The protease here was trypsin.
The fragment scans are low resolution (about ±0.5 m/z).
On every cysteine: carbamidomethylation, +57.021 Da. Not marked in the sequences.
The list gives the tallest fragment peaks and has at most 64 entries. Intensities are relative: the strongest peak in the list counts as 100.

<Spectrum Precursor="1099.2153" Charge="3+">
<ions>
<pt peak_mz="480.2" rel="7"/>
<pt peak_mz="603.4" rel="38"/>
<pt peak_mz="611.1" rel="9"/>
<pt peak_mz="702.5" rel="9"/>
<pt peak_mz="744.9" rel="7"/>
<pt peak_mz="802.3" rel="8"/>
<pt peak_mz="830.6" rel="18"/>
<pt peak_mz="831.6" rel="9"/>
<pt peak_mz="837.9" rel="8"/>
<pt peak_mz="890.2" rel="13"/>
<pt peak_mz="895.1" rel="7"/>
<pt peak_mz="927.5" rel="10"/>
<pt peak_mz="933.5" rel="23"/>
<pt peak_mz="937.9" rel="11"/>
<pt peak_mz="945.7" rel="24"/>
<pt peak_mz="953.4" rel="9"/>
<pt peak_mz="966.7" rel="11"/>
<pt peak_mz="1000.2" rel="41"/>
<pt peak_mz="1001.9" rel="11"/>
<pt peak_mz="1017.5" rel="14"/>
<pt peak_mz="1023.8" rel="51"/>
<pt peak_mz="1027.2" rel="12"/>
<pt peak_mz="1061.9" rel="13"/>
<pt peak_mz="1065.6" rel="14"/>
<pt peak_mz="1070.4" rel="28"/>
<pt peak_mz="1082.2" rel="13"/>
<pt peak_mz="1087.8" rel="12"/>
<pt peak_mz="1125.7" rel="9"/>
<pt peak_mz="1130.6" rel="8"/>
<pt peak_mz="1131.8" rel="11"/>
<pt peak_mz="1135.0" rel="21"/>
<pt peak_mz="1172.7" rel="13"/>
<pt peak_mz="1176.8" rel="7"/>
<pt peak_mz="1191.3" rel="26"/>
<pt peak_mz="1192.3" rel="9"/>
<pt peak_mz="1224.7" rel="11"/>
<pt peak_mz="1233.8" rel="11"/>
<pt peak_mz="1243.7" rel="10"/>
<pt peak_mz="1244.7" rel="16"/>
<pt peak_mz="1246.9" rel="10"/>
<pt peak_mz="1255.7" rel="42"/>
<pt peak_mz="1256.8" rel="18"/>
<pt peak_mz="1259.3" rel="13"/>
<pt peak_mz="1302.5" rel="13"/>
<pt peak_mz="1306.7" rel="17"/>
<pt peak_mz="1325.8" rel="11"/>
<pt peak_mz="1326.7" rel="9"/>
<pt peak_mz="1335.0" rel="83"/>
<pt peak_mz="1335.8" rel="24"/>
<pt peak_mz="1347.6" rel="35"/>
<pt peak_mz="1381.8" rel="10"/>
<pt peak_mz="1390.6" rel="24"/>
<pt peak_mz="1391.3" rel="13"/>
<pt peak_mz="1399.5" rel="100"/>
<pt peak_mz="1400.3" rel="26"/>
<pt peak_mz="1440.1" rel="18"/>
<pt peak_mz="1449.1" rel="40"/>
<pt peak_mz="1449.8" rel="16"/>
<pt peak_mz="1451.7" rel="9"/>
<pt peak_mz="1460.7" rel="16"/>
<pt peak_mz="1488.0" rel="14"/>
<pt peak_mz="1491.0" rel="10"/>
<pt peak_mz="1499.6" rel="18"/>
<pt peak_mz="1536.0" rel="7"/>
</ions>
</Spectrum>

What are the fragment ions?
603.4 -> y5, 702.5 -> y6, 830.6 -> y7, 945.7 -> y8, 1172.7 -> y10, 1243.7 -> y11, 1488.0 -> y13, 802.3 -> y14^2+, 937.9 -> y17^2+, 1001.9 -> y18^2+, 1070.4 -> y19^2+, 1135.0 -> y20^2+, 1191.3 -> y21^2+, 1255.7 -> y22^2+, 1335.0 -> y24^2+, 1399.5 -> y25^2+, 933.5 -> y25^3+, 1449.1 -> y26^2+, 1499.6 -> y27^2+, 1000.2 -> y27^3+, 1023.8 -> y28^3+, 1027.2 -> b19^2+, 1233.8 -> b23^2+, 1347.6 -> b25^2+, 1460.7 -> b27^2+, 1224.7 -> b23-H2O^2+, 837.9 -> y15^2+ or y22^3+, 831.6 -> y7 M+1

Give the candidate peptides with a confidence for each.
LNATVEGTELEHQSLADMIANLDKVPEAMR
P(correct): 99%
Could also be: -

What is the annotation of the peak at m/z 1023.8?
m/z 1023.8 is labelled y28^3+, which refers to the last 28 residues (ATVEGTELEHQSLADMIANLDKVPEAMR), charge 3+.

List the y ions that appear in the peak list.
y5, y6, y7, y8, y10, y11, y13, y14, y17, y18, y19, y20, y21, y22, y24, y25, y26, y27 and y28.

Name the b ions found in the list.
b19, b23, b25 and b27.

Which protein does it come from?
Superoxide dismutase [Mn/Fe] 2 (sodM, P66830), residues 39 to 68.